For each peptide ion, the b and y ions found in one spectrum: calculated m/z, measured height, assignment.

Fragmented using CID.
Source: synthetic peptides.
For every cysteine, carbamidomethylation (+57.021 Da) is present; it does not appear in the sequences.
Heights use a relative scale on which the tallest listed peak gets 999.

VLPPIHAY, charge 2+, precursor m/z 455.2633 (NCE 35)
182.081 20 y1
213.160 130 b2
349.187 999 y6++
697.367 400 y6
728.445 20 b7

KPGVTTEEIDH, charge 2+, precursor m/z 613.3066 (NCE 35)
226.155 143 b2
271.104 190 y2
283.176 36 b3
292.674 12 b6++
357.195 178 b7++
372.164 12 y6++
382.245 119 b4
384.188 119 y3
422.688 24 y7++
472.222 95 y8++
478.258 36 b9++
483.293 36 b5
500.733 71 y9++
513.230 214 y4
535.772 190 b10++
549.259 833 y10++
584.340 285 b6
642.273 59 y5
713.383 107 b7
743.321 119 y6
842.425 214 b8
844.368 285 y7
943.437 83 y8
955.509 369 b9
1000.458 345 y9
1070.536 999 b10
1097.511 369 y10

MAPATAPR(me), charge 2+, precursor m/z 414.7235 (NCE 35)
189.135 10 y1
203.085 30 b2
286.187 20 y2
313.685 999 y6++
349.203 20 y7++
357.224 20 y3
371.175 10 b4
458.272 20 y4
472.222 10 b5
626.362 80 y6

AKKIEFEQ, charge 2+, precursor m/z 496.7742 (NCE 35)
147.076 200 y1
200.139 230 b2
276.119 130 y2
328.234 120 b3
359.218 30 b6++
397.208 210 y6++
423.187 609 y3
441.318 440 b4
461.256 220 y7++
552.230 260 y4
570.361 410 b5
665.314 200 y5
717.429 310 b6
793.409 729 y6
846.472 999 b7

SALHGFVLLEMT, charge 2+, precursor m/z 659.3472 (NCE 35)
251.106 190 y2
380.149 130 y3
409.219 30 b4
466.241 30 b5
469.777 70 b9++
493.233 130 y4
523.771 10 y9++
534.298 749 b10++
580.313 40 y10++
599.818 999 b11++
606.317 170 y5
613.309 80 b6
615.831 60 y11++
705.385 30 y6
712.378 220 b7
825.462 380 b8
852.454 20 y7
909.475 20 y8
938.546 699 b9
1067.588 899 b10
1198.629 70 b11

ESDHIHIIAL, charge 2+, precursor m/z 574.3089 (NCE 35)
203.139 120 y2
217.082 20 b2
283.687 20 y5++
316.223 30 y3
408.758 40 y7++
416.701 220 b7++
466.272 10 y8++
473.243 410 b8++
508.762 999 b9++
509.788 210 y9++
566.366 320 y5
582.252 10 b5
719.311 60 b6
816.509 20 y7
832.395 180 b7
945.479 170 b8
1016.516 50 b9

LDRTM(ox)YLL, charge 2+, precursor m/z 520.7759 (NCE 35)
245.186 50 y2
385.219 70 b3
398.687 190 b6++
408.249 20 y3
455.229 999 b7++
464.234 10 y7++
633.302 60 b5
796.366 240 b6
812.433 20 y6
909.450 210 b7

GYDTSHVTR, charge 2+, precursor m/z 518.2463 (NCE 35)
175.119 80 y1
221.092 250 b2
256.651 160 y4++
276.167 380 y2
300.167 100 y5++
336.119 230 b3
350.690 450 y6++
375.235 440 y3
380.667 10 b7++
408.204 899 y7++
437.167 180 b4
489.736 210 y8++
512.294 639 y4
524.199 20 b5
599.326 889 y5
661.258 190 b6
700.374 739 y6
760.326 300 b7
815.401 999 y7
861.374 120 b8